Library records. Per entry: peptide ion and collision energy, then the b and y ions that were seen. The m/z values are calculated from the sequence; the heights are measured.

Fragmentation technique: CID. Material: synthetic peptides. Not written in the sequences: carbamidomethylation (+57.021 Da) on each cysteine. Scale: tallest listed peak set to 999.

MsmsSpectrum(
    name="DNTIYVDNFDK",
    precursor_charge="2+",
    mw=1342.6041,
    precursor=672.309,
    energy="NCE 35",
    productMz=np.array([230.077, 262.140, 331.125, 409.208, 444.209, 507.251, 523.251, 557.774, 607.272, 614.796, 638.278, 706.341, 737.346, 821.368, 900.410, 935.411, 1013.494, 1082.479, 1114.542, 1197.506]),
    relInt=np.array([30, 20, 80, 40, 120, 20, 60, 30, 60, 10, 180, 50, 300, 30, 999, 20, 130, 10, 70, 20]),
    annotation=["b2", "y2", "b3", "y3", "b4", "y8^2", "y4", "y9^2", "b5", "y10^2", "y5", "b6", "y6", "b7", "y7", "b8", "y8", "b9", "y9", "b10"]
)

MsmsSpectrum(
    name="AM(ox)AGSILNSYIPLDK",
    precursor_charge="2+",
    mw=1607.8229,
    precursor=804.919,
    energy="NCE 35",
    productMz=np.array([262.140, 347.138, 375.224, 434.170, 472.277, 475.253, 531.795, 547.254, 585.361, 588.337, 631.853, 660.339, 695.882, 748.424, 769.400, 774.381, 835.456, 861.413, 949.499, 1024.477, 1062.583, 1137.561, 1175.667, 1234.614, 1262.699, 1319.721, 1347.698, 1390.758, 1462.725]),
    relInt=np.array([40, 20, 30, 10, 999, 10, 20, 50, 100, 30, 30, 70, 20, 90, 130, 240, 80, 30, 190, 60, 230, 509, 90, 10, 20, 30, 20, 80, 30]),
    annotation=["y2", "b4", "y3", "b5", "y4", "y8^2", "y9^2", "b6", "y5", "y10^2", "y11^2", "b7", "y13^2", "y6", "y14^2", "b8", "y7", "b9", "y8", "b10", "y9", "b11", "y10", "b12", "y11", "y12", "b13", "y13", "b14"]
)

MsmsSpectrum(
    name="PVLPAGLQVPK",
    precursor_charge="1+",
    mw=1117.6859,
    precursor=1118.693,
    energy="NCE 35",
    productMz=np.array([407.265, 471.293, 478.302, 535.324, 584.377, 641.398, 648.408, 776.466, 809.488, 875.535, 922.572, 972.588]),
    relInt=np.array([30, 30, 50, 90, 20, 50, 140, 430, 430, 999, 140, 20]),
    annotation=["b4", "y4", "b5", "b6", "y5", "y6", "b7", "b8", "y8", "b9", "y9", "b10"]
)

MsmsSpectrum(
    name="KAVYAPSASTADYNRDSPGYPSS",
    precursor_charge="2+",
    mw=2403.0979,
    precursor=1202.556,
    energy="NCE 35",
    productMz=np.array([453.198, 462.271, 533.308, 607.272, 630.361, 694.304, 717.393, 788.430, 855.908, 875.462, 899.424, 936.406, 947.950, 965.432, 971.924, 976.510, 1047.547, 1053.456, 1057.993, 1079.475, 1106.519, 1138.509, 1150.035, 1162.574, 1242.539, 1325.637, 1357.566, 1428.603, 1439.680, 1529.650, 1595.781, 1616.682, 1687.719, 1710.808, 1774.751, 1797.840, 1871.804, 1942.841]),
    relInt=np.array([10, 40, 200, 110, 30, 110, 20, 40, 20, 30, 10, 40, 20, 40, 20, 80, 40, 10, 999, 60, 50, 30, 120, 240, 290, 20, 80, 60, 20, 60, 20, 120, 50, 200, 30, 100, 480, 100]),
    annotation=["y4", "b4", "b5", "y6", "b6", "y7", "b7", "b8", "b16^2", "b9", "b17^2", "y18^2", "b18^2", "y9", "y19^2", "b10", "b11", "y20^2", "b20^2", "y10", "b21^2", "y22^2", "b22^2", "b12", "y11", "b13", "y12", "y13", "b14", "y14", "b15", "y15", "y16", "b16", "y17", "b17", "y18", "y19"]
)

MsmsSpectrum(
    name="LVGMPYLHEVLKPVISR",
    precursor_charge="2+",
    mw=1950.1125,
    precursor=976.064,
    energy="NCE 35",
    productMz=np.array([375.235, 571.356, 589.356, 645.898, 661.338, 699.451, 727.430, 739.415, 774.422, 775.956, 812.535, 841.477, 845.492, 869.987, 911.604, 919.521, 1040.523, 1139.592, 1177.705, 1252.676, 1290.789, 1380.771, 1453.853, 1550.905, 1576.892, 1689.976, 1738.967, 1777.008]),
    relInt=np.array([20, 450, 50, 50, 30, 280, 20, 40, 40, 999, 230, 100, 20, 420, 370, 30, 440, 170, 490, 210, 110, 200, 40, 310, 20, 30, 20, 20]),
    annotation=["y3", "y5", "y10^2", "y11^2", "b6", "y6", "y12^2", "b13^2", "b7", "y13^2", "y7", "y14^2", "b15^2", "y15^2", "y8", "y16^2", "b9", "b10", "y10", "b11", "y11", "b12", "y12", "y13", "b14", "b15", "y15", "b16"]
)

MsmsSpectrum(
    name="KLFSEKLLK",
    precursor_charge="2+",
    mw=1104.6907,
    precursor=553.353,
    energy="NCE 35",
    productMz=np.array([242.186, 260.197, 373.281, 389.255, 423.758, 432.763, 476.287, 480.300, 489.305, 501.376, 605.329, 630.419, 717.451, 733.424, 846.508, 864.519, 959.592, 977.603]),
    relInt=np.array([155, 111, 111, 67, 44, 67, 67, 155, 621, 155, 133, 67, 355, 89, 266, 999, 555, 843]),
    annotation=["b2", "y2", "y3", "b3", "b7^2", "y7^2", "b4", "b8^2", "y8^2", "y4", "b5", "y5", "y6", "b6", "b7", "y7", "b8", "y8"]
)

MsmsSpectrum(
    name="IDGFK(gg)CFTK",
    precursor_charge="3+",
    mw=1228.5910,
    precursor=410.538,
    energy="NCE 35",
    productMz=np.array([147.113, 229.118, 248.160, 278.133, 286.140, 338.177, 395.229, 399.202, 418.192, 433.208, 472.737, 501.247, 542.250, 555.260, 558.761, 675.346, 797.397]),
    relInt=np.array([40, 170, 50, 20, 20, 40, 110, 160, 20, 10, 70, 709, 30, 160, 999, 10, 30]),
    annotation=["y1", "b2", "y2", "y4^2", "b3", "b5^2", "y3", "y5^2", "b6^2", "b4", "y6^2", "y7^2", "b8^2", "y4", "y8^2", "b5", "y5"]
)

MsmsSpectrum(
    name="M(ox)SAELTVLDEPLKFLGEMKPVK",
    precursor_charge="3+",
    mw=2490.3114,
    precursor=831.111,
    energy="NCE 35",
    productMz=np.array([235.075, 306.112, 343.234, 394.720, 435.154, 471.329, 524.797, 548.238, 588.844, 602.369, 645.386, 649.286, 693.913, 722.374, 731.412, 748.355, 758.434, 788.433, 795.908, 815.947, 852.450, 861.439, 872.489, 880.961, 901.518, 922.023, 945.482, 972.547, 976.466, 1011.002, 1029.089, 1048.586, 1075.050, 1093.611, 1105.508, 1123.576, 1129.129, 1173.110, 1176.681, 1202.561, 1386.818, 1515.860]),
    relInt=np.array([20, 40, 40, 20, 50, 20, 10, 50, 30, 100, 30, 40, 70, 20, 80, 110, 270, 240, 130, 320, 30, 60, 240, 20, 70, 420, 80, 999, 50, 30, 799, 50, 50, 919, 30, 40, 519, 230, 30, 10, 20, 30]),
    annotation=["b2", "b3", "y3", "y7^2", "b4", "y4", "y9^2", "b5", "y10^2", "y5", "y11^2", "b6", "y12^2", "b13^2", "y6", "b7", "y13^2", "y7", "b14^2", "y14^2", "b15^2", "b8", "y15^2", "b16^2", "y8", "y16^2", "b17^2", "y17^2", "b9", "b18^2", "y18^2", "y9", "b19^2", "y19^2", "b10", "b20^2", "y20^2", "b21^2", "y10", "b11", "y12", "y13"]
)

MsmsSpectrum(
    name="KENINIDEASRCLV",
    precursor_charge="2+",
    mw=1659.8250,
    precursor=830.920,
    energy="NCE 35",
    productMz=np.array([258.145, 372.188, 391.201, 478.738, 485.272, 514.256, 547.302, 588.788, 599.315, 634.334, 635.823, 645.330, 702.351, 705.371, 712.399, 715.838, 766.872, 772.380, 834.414, 949.441, 956.468, 1027.505, 1062.525, 1114.537, 1176.568, 1270.639, 1289.652, 1403.695, 1532.737, 1543.753]),
    relInt=np.array([40, 30, 40, 20, 110, 10, 140, 20, 70, 220, 130, 10, 40, 410, 210, 160, 50, 999, 140, 829, 120, 80, 360, 40, 669, 70, 130, 250, 140, 20]),
    annotation=["b2", "b3", "y3", "b8^2", "b4", "b9^2", "y4", "y10^2", "b5", "y5", "b11^2", "y11^2", "y12^2", "y6", "b6", "b12^2", "y13^2", "b13^2", "y7", "y8", "b8", "b9", "y9", "b10", "y10", "b11", "y11", "y12", "y13", "b13"]
)

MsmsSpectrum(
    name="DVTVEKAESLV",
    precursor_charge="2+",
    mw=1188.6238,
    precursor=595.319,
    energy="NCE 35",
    productMz=np.array([215.103, 231.170, 316.150, 318.202, 415.219, 436.722, 447.245, 480.238, 488.271, 518.282, 536.780, 537.806, 544.261, 646.377, 672.356, 743.393, 775.420, 872.436, 874.488, 959.468, 975.536, 1072.552]),
    relInt=np.array([113, 64, 113, 177, 129, 16, 48, 258, 370, 161, 999, 612, 129, 177, 97, 113, 628, 612, 242, 435, 451, 290]),
    annotation=["b2", "y2", "b3", "y3", "b4", "b8^2", "y4", "b9^2", "y9^2", "y5", "b10^2", "y10^2", "b5", "y6", "b6", "b7", "y7", "b8", "y8", "b9", "y9", "b10"]
)

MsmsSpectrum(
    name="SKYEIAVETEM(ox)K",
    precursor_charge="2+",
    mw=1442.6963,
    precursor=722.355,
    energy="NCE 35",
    productMz=np.array([216.134, 294.148, 379.198, 396.219, 423.191, 460.740, 508.240, 524.238, 533.260, 575.785, 614.792, 621.324, 649.303, 653.281, 678.839, 692.361, 752.349, 791.430, 823.387, 920.472, 936.471, 1021.520, 1065.513, 1150.563, 1228.577, 1297.598]),
    relInt=np.array([20, 230, 30, 10, 40, 20, 170, 460, 40, 70, 20, 470, 30, 599, 10, 340, 440, 500, 999, 480, 559, 100, 260, 450, 380, 240]),
    annotation=["b2", "y2", "b3", "b7^2", "y3", "b8^2", "b4", "y4", "y9^2", "b10^2", "y10^2", "b5", "b11^2", "y5", "y11^2", "b6", "y6", "b7", "y7", "b8", "y8", "b9", "y9", "b10", "y10", "b11"]
)

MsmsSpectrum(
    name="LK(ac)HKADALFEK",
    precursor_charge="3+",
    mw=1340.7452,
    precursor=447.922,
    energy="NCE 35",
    productMz=np.array([147.113, 275.179, 276.155, 284.197, 310.698, 368.211, 403.730, 421.256, 423.224, 460.272, 461.256, 529.785, 533.806, 536.308, 549.351, 598.327, 607.345, 614.838, 620.388, 722.372, 735.415, 793.409, 806.452, 919.536, 921.504]),
    relInt=np.array([50, 150, 20, 150, 130, 230, 100, 60, 110, 90, 70, 999, 90, 80, 20, 170, 220, 260, 30, 120, 20, 110, 20, 20, 10]),
    annotation=["y1", "b4^2", "y2", "b2", "b5^2", "b6^2", "b7^2", "b3", "y3", "b8^2", "y8^2", "y9^2", "b9^2", "y4", "b4", "b10^2", "y5", "y10^2", "b5", "y6", "b6", "y7", "b7", "b8", "y8"]
)

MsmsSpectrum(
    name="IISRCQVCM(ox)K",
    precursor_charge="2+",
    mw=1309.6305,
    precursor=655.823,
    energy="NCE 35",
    productMz=np.array([227.175, 294.148, 314.207, 379.703, 421.172, 429.237, 454.179, 470.309, 499.222, 509.252, 542.738, 553.247, 582.770, 599.280, 630.339, 681.306, 758.398, 841.336, 857.466, 997.438, 1017.497, 1084.470, 1164.532]),
    relInt=np.array([100, 150, 20, 20, 20, 30, 360, 130, 60, 140, 579, 220, 140, 230, 170, 40, 330, 100, 999, 20, 430, 290, 270]),
    annotation=["b2", "y2", "b3", "b6^2", "y6^2", "b7^2", "y3", "b4", "y7^2", "b8^2", "y8^2", "y4", "b9^2", "y9^2", "b5", "y5", "b6", "y6", "b7", "y7", "b8", "y8", "b9"]
)